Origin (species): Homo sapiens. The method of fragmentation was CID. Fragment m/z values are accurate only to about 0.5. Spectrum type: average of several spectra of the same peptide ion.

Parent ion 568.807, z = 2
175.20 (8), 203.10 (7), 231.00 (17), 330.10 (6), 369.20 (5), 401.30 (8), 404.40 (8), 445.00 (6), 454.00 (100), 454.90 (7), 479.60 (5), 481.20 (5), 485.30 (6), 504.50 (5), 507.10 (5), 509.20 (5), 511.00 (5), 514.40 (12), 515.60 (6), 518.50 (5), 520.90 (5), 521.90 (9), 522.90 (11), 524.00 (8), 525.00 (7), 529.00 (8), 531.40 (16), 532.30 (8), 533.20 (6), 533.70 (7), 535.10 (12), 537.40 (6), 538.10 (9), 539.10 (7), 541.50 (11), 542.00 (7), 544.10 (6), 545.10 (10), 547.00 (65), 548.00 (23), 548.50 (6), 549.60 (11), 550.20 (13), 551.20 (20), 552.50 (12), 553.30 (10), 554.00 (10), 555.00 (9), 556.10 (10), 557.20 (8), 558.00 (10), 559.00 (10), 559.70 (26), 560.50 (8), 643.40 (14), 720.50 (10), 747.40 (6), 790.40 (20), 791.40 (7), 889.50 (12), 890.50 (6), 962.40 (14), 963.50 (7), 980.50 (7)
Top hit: TEVFEISRR
Reliability: secure
Monoisotopic mass: 1135.5986 Da
Intensity explained: 36%
Cleavages seen: 4 of 8
Protein match: Platelet-derived growth factor subunit B (PDGFB, P01127)
Protein's organism: Homo sapiens
Residues the ladder does not order: T1-E2, F4-E5, I6-R8
Marked peaks: 175.20: y1 | 203.10: a2 | 231.00: b2 | 330.10: b3 | 401.30: y3-NH3 | 404.40: y6^2 | 454.00: y7^2 | 531.40: y4 | 559.70: parent-H2O^2 | 790.40: y6-NH3 | 791.40: y6-NH3 M+1 | 889.50: y7-NH3 | 890.50: y7-NH3 M+1 | 962.40: b8 | 963.50: b8 M+1